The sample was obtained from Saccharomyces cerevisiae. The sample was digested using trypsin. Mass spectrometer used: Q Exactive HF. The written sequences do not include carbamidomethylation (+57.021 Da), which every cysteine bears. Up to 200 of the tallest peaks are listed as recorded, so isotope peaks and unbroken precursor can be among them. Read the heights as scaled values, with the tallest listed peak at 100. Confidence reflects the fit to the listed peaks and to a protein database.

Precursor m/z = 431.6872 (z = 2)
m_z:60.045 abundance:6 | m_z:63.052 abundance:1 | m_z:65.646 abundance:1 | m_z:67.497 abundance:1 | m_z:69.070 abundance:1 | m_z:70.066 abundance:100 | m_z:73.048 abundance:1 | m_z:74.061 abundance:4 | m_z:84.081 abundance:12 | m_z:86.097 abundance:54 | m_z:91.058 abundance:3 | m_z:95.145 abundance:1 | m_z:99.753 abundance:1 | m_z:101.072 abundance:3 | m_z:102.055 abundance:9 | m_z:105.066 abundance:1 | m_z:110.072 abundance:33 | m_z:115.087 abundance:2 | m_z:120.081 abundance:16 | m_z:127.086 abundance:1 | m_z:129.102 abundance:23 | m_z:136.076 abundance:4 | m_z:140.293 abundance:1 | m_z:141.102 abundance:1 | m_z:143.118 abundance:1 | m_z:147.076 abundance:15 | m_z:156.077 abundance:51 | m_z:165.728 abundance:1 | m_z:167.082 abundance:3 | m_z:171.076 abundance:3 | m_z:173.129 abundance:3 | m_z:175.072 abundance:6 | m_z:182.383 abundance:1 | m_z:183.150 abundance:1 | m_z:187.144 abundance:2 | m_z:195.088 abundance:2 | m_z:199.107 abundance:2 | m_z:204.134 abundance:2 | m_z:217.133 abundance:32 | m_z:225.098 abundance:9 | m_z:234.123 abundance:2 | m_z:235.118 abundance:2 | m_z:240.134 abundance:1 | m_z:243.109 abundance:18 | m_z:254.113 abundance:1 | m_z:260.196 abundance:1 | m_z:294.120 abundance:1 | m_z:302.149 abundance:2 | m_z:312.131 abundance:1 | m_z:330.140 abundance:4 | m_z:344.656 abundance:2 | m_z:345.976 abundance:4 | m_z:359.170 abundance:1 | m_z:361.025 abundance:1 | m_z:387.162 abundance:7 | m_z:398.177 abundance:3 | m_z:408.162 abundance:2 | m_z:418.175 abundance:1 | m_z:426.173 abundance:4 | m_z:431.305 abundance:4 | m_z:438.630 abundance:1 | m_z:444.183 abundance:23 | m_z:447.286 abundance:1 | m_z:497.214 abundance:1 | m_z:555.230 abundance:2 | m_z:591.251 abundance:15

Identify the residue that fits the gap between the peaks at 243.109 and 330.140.
It works out to 87.031, which fits serine (S) (residue mass 87.032).

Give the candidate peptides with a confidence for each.
* SSPFGGSSH | 99%

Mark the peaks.
a1 60.045, Imm-P 70.066, Imm-H 110.072, Imm-F 120.081, a2 147.076, y1 156.077, b2 175.072, y2-18 225.098, y2 243.109, b3-18 254.113, internal PFG 302.149, y3-18 312.131, y3 330.140, y7^2 344.656, internal PFGG 359.170, y4 387.162, y5-18 426.173, y5 444.183, y6 591.251

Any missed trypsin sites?
Zero missed sites.

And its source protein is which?
Small ribosomal subunit protein uS12A (RPS23A, P0CX29), residues 40 to 48.

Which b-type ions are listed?
b2.

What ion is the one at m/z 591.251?
m/z 591.251 is labelled y6, which refers to the last 6 residues (FGGSSH), charge 1+.